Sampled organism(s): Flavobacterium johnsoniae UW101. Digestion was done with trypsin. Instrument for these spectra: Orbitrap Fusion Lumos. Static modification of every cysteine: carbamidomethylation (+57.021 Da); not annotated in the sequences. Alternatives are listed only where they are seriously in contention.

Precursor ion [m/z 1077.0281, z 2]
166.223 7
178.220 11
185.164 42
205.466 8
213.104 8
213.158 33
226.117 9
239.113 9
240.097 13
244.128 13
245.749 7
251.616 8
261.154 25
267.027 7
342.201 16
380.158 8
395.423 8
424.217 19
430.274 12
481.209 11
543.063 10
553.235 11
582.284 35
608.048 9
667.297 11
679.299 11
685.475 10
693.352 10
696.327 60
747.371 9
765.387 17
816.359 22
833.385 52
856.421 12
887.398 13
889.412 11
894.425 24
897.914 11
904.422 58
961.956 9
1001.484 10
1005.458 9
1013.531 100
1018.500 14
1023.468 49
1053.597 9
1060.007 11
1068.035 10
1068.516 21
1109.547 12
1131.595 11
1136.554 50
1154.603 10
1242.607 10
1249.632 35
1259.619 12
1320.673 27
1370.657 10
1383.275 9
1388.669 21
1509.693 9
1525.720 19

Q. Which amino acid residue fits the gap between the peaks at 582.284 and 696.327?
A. The observed gap, 114.043, agrees with the residue mass of asparagine (N), 114.043.

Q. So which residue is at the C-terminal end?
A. Residue: lysine (K).

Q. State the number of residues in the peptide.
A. It has 19 residues.

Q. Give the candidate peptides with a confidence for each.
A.
1. IVEQGTHEELIAHNGTYNK (near certain, 99%)

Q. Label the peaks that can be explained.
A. {"185.164": "a2", "213.158": "b2", "239.113": "int TH", "244.128": "y2-NH3", "261.154": "y2", "342.201": "b3", "424.217": "y3", "582.284": "y5", "679.299": "y6-NH3", "696.327": "y6", "747.371": "b7-H2O", "765.387": "b7", "816.359": "y7-NH3", "833.385": "y7", "856.421": "b16-H2O²⁺", "887.398": "y8-NH3", "894.425": "b8", "897.914": "y16-NH3²⁺", "904.422": "y8", "961.956": "y17-H2O²⁺", "1005.458": "b9-H2O", "1023.468": "b9", "1068.516": "precursor-NH3²⁺", "1136.554": "b10", "1242.607": "y11-NH3", "1249.632": "b11", "1259.619": "y11", "1320.673": "b12", "1370.657": "y12-H2O", "1388.669": "y12", "1525.720": "y13"}

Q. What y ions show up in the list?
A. y2, y3, y5, y6, y7, y8, y11, y12 and y13.

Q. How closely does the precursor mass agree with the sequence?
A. Computed m/z 1077.0347, giving -6.2 ppm error.